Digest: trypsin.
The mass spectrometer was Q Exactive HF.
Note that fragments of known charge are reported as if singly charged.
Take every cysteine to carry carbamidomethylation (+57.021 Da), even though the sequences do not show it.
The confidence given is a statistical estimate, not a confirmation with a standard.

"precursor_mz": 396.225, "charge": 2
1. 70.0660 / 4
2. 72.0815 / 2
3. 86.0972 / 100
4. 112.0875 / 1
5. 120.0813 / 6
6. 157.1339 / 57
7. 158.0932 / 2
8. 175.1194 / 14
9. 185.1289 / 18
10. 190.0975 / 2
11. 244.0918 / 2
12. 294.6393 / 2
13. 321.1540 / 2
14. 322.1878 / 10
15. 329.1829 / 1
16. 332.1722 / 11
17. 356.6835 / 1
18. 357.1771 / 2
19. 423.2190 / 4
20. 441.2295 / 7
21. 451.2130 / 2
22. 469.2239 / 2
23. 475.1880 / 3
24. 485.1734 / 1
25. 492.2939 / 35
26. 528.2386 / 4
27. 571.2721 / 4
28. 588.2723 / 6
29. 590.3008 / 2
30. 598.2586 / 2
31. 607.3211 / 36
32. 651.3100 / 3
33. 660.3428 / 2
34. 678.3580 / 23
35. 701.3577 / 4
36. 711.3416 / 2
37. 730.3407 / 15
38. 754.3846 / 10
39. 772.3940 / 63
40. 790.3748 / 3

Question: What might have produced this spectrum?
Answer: LADGLFR 99%

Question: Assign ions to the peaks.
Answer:
mz,ion
86.0972,L/I immonium
112.0875,R-NH3 immonium
120.0813,F immonium
157.1339,a2
158.0932,y1-NH3
175.1194,y1
185.1289,b2
244.0918,internal ADG
322.1878,y2
329.1829,a4
357.1771,b4
492.2939,y4
607.3211,y5
660.3428,y6-H2O
678.3580,y6

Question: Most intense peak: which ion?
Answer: m/z 86.0972 is L/I immonium: the immonium ion of leucine or isoleucine.

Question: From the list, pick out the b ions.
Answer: b2 and b4.